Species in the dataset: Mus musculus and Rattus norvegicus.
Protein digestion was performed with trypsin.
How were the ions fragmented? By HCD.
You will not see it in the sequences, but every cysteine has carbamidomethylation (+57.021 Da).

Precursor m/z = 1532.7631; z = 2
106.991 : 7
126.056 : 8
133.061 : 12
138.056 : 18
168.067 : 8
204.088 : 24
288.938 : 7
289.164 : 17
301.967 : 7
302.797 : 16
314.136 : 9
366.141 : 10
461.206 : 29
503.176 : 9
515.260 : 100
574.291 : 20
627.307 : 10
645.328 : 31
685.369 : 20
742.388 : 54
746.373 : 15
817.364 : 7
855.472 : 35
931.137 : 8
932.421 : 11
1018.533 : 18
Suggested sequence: [Formyl]-STPFLATGESEVLDLESELYLGGLPEGGR
Confidence: 0.40
Could also be: other, 0.60
Marked peaks: 515.26 -> y5 | 742.39 -> y8 | 855.47 -> y9 | 645.33 -> b6 | 461.21 -> b4 | 574.29 -> b5 | 685.37 -> y7 | 1018.53 -> y10 | 289.16 -> y3 | 746.37 -> b7 | 314.14 -> b3